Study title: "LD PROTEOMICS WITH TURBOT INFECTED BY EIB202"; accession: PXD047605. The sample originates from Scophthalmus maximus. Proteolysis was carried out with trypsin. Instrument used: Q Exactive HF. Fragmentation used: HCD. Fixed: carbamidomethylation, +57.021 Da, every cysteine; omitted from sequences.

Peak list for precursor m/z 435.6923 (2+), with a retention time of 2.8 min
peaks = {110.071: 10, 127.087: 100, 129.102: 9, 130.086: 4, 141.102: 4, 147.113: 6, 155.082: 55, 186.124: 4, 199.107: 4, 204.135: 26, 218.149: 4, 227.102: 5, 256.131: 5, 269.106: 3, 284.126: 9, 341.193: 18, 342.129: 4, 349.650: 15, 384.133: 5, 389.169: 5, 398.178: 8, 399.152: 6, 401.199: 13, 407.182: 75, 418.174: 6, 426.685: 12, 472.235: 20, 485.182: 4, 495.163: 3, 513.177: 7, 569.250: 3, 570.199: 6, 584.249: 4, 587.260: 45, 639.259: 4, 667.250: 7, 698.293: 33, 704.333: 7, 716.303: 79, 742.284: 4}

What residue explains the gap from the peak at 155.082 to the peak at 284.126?
Taking the difference yields 129.044, in agreement with glutamate (E), residue mass 129.043.

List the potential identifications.
GPEDMHGK
Conf.: confident, 99%

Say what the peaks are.
110.071: Imm-H | 127.087: a2 | 129.102: y1-H2O | 130.086: y1-NH3 | 147.113: y1 | 155.082: b2 | 186.124: y2-H2O | 199.107: PE-CO internal | 204.135: y2 | 227.102: PE internal | 256.131: a3 | 269.106: MH internal | 284.126: b3 | 341.193: y3 | 342.129: PED internal | 349.650: y6-H2O²⁺ | 384.133: DMH internal | 398.178: y7-H2O²⁺ | 399.152: b4 | 407.182: y7²⁺ | 426.685: parent-H2O²⁺ | 472.235: y4 | 513.177: EDMH internal | 569.250: y5-H2O | 587.260: y5 | 639.259: a6 | 667.250: b6 | 698.293: y6-H2O | 716.303: y6

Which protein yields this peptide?
Flavin-containing monooxygenase (SMAX5B_017607, A0A2U9C3Z0), residues 466 to 473; the same sequence is also encoded elsewhere (other genes: 2).

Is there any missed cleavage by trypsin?
No site was missed.

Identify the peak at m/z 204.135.
The annotation at m/z 204.135 is y2, which stands for the last 2 residues (GK), charge 1+.